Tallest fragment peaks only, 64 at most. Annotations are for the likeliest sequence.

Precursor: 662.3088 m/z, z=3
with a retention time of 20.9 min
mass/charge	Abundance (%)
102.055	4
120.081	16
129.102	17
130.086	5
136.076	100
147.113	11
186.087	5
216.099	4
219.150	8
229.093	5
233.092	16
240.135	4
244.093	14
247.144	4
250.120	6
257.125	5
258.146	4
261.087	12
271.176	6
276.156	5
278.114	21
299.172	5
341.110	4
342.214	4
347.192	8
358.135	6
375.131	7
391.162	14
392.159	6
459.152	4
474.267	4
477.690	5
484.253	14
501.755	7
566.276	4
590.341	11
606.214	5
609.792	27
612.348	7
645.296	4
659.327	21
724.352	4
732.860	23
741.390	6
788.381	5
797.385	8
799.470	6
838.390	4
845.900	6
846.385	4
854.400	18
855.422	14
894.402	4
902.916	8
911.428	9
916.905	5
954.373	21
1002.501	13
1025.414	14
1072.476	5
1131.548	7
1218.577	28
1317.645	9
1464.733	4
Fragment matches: y1 +K at 147.113, y2 +E at 276.156, y3 +A at 347.192, y4 +H at 484.253, y5 +K at 612.348, y6 +E at 741.390, y8 +FN at 1002.501, y8^2 at 501.755, y9 +E at 1131.548, y9^2 at 566.276, y10 +S at 1218.577, y10^2 at 609.792, y11 +V at 1317.645, y11^2 at 659.327, y12^2 +F at 732.860, y13^2 +E at 797.385, y14^2 +N at 854.400, y15^2 +N at 911.428, b2 +YN at 278.114, b3 +N at 392.159, y1-18 at 129.102, y1-17 at 130.086, y2-18 at 258.146, y13-18^2 at 788.381, y15-17^2 at 902.916, b2-17 at 261.087, b3-17 at 375.131, b14-18^2 at 846.385, a2 at 250.120, int NE-28 at 216.099, int FV-28 at 219.150, int NN at 229.093, int NE at 244.093, int FV at 247.144, int NNE at 358.135, int NEF at 391.162, imm(E) at 102.055, imm(F) at 120.081, imm(Y) at 136.076
Leading candidate: YNNEFVSEFNEKHAEK (confidence 99%)
Modifications: none
Monoisotopic mass: 1983.8963 Da
From protein: tRNA-guanine(15) transglycosylase (tgtA, Q6LZL5)
Protein's organism: Methanococcus maripaludis
Observed mass: 1983.905 Da

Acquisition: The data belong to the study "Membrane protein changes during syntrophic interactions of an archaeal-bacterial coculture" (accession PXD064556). Species in the dataset: Nitratidesulfovibrio vulgaris str. Hildenborough and Methanococcus maripaludis S2. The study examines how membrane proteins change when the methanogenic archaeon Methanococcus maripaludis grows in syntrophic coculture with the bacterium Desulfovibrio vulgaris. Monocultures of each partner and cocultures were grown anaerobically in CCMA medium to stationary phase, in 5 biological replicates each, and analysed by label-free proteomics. The sample: treatment: monoculture; material: whole cells; medium: CCMA medium, anaerobic, 37 °C; time: stationary phase. The protease used was trypsin. Acquired on Orbitrap Exploris 480 with HCD.